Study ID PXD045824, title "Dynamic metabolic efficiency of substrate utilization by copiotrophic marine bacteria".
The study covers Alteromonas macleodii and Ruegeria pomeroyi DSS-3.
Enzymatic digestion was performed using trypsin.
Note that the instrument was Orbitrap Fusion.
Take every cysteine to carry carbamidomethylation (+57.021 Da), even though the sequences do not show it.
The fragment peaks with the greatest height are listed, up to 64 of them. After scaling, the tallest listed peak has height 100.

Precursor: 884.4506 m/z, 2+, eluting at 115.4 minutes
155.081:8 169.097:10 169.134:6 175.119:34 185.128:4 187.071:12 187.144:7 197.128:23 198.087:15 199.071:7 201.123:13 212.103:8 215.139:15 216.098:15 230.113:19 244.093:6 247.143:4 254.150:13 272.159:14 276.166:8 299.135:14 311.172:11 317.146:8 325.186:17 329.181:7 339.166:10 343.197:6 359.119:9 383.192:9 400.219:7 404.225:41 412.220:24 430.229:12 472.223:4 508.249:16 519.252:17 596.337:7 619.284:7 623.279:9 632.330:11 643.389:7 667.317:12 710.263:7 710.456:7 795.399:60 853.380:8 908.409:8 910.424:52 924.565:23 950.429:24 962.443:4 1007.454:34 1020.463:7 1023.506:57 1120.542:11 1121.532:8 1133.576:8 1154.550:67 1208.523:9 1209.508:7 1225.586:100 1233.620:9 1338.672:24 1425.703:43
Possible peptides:
1. LTQSLAMLDYLDQTR (prob. 99%)
Modified residues: none | Molecular formula: C76H126N20O26S | Error: -0.4 ppm | Cleavages seen: 13 of 14 | Protein match: Maleylacetoacetate isomerase (hmgC, Q5LVM1) | Position in protein: 65-79 | Protein's organism: Ruegeria pomeroyi | Observed mass: 1766.887 Da | Order not fixed by the main ion series: L1-T2
Ion assignments:
y1 +R	175.12
y2 +T	276.17
y3 +Q	404.23
y4 +D	519.25
y5 +L	632.33
y6 +Y	795.40
y7 +D	910.42
y8 +L	1023.51
y9 +M	1154.55
y10 +A	1225.59
y11 +L	1338.67
y12 +S	1425.70
b2 +LT	215.14
b3 +Q	343.20
b4 +S	430.23
b2-H2O	197.13
b3-H2O	325.19
b4-H2O	412.22
b6-H2O	596.34
a2	187.14
internal-LA	185.13
internal-QS-H2O	198.09
internal-SL	201.12
internal-TQ-H2O	212.10
internal-QS	216.10
internal-TQ	230.11
internal-DQ	244.09
internal-SLA-H2O	254.15
internal-SLA	272.16
internal-TQS-H2O	299.14
internal-QSL-H2O	311.17
internal-TQS	317.15
internal-QSL	329.18
internal-QSLA	400.22